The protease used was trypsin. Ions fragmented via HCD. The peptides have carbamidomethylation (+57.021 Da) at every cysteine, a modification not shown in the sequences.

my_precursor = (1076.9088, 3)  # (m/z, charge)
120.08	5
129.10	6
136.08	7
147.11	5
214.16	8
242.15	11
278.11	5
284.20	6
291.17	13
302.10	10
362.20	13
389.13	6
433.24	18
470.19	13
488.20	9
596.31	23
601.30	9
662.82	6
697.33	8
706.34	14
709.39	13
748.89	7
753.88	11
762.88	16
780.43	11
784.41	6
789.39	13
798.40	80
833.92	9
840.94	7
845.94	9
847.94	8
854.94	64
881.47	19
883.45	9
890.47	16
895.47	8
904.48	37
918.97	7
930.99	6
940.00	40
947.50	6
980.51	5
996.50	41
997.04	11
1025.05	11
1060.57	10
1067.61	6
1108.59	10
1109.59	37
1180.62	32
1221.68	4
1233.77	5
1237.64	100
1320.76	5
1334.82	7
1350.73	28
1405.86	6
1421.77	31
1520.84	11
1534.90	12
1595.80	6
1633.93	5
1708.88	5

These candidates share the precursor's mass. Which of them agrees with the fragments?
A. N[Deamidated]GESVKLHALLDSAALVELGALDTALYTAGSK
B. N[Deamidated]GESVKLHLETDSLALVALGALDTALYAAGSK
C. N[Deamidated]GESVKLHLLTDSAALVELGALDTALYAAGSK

Best fit: B

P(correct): 0.99
Ion assignments: 129.10 is y1-H2O+; 136.08 is imm Y; 147.11 is y1+; 242.15 is ALG internal; 284.20 is ALV internal; 291.17 is y3+; 302.10 is b3+; 362.20 is y4+; 389.13 is b4+; 433.24 is y5+; 470.19 is b5-H2O+; 488.20 is b5+; 596.31 is y6+; 662.82 is b12++; 697.33 is b13-H2O++; 706.34 is b13++; 709.39 is y7+; 753.88 is b14-H2O++; 762.88 is b14++; 780.43 is y8+; 789.39 is b15-H2O++; 798.40 is b15++; 845.94 is b16-H2O++; 854.94 is b16++; 881.47 is y9+; 895.47 is b17-H2O++; 904.48 is b17++; 930.99 is b18-H2O++; 940.00 is b18++; 996.50 is y10+; 1025.05 is b20++; 1060.57 is b21++; 1108.59 is b22-NH3++; 1109.59 is y11+; 1180.62 is y12+; 1237.64 is y13+; 1350.73 is y14+; 1421.77 is y15+; 1520.84 is y16+; 1595.80 is b15+; 1633.93 is y17+; 1708.88 is b16+